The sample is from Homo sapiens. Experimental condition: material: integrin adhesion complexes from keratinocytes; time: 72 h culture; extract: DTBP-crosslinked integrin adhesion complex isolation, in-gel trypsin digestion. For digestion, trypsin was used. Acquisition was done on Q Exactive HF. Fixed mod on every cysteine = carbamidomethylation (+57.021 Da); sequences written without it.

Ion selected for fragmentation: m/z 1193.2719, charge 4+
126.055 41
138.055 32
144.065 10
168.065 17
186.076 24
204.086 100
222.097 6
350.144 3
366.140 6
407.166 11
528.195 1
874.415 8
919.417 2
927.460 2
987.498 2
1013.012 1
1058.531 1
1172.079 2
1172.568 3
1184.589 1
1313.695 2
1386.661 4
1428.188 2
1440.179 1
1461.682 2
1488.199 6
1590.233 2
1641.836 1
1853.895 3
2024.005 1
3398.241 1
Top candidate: NISDGFDGIPDNVDAALALPAHSYSGR with an N-glycan of about 1997 Da, composition not settled, taking the precursor as the M+1 isotope peak
Certainty: fairly high
Assignments:
874.415,y8
987.498,y9
1058.531,y10
1313.695,y13
1641.836,y16
1853.895,y18
927.460,y18^2+
2024.005,y20
1172.079,y23^2+
919.417,b9
138.055,oxonium HexNAc fragment
144.065,oxonium HexNAc fragment
168.065,oxonium HexNAc-2H2O
186.076,oxonium HexNAc-H2O
204.086,oxonium HexNAc
366.140,oxonium HexHexNAc
528.195,oxonium Hex2HexNAc
1386.661,Y0^2+
1488.199,Y1^2+